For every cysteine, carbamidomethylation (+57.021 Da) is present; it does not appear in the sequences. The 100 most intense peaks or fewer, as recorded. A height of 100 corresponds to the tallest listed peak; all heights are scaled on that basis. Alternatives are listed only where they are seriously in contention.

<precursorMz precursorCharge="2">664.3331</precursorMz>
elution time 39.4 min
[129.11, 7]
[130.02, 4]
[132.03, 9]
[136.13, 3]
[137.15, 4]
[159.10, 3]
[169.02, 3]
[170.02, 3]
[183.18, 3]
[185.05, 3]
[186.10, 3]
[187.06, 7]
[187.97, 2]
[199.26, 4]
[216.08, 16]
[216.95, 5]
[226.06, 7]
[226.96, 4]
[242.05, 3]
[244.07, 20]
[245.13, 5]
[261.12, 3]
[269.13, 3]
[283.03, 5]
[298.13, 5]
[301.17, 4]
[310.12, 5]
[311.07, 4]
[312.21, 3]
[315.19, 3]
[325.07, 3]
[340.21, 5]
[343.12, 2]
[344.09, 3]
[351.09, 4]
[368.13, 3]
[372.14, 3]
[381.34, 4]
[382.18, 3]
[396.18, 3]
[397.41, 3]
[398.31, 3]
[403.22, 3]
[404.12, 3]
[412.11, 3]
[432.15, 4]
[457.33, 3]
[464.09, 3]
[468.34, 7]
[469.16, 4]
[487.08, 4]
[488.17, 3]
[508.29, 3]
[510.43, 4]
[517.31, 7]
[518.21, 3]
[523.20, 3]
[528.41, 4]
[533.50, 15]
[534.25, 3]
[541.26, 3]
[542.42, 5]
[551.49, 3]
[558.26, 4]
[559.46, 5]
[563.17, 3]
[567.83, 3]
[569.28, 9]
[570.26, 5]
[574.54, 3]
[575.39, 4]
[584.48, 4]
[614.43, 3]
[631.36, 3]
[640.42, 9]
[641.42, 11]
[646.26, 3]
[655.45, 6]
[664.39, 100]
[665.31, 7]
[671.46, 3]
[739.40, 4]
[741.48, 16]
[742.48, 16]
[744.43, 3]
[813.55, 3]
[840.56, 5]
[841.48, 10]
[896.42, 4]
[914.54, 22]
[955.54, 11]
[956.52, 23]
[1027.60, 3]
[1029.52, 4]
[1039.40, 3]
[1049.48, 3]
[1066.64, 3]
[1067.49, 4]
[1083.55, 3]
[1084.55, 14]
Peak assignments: 136.13 Y immonium | 137.15 y1-H2O | 216.08 a2 | 226.06 b2-H2O | 244.07 b2 | 283.03 b3-H2O | 301.17 b3 | 396.18 b4-H2O | 412.11 y3 | 558.26 y4-NH3 | 575.39 y4 | 655.45 precursor-H2O^2 | 914.54 y7 | 1027.60 y8 | 1084.55 y9
ID: ENGLPLEYQEK[Label:13C(6)15N(2)] (prob. 98%)
PTMs: a heavy SILAC label on K11
Theoretical neutral mass: 1326.6547 Da
Error: -2.3 ppm
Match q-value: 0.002
From protein: Gamma-glutamylcyclotransferase (GGCT, O75223)
Residues: 149-159
Organism: Homo sapiens
Order taken from the database: E1-N2, P5-E7, Q9-K11

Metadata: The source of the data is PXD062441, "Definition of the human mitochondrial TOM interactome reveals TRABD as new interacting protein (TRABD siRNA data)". The sample is from Homo sapiens. Conditions of this sample: strain: HEK293 Flp-In T-REx; material: whole cell lysate; medium: SILAC DMEM high glucose with 10% dialyzed FBS; time: 72 h after siRNA transfection; silac mix: TRABD siRNA versus non-targeting siRNA. Digestion of the proteins employed trypsin. Instrument: Orbitrap Ascend (fragmentation by HCD). Fragment masses are of low resolution, good to about 0.5 m/z.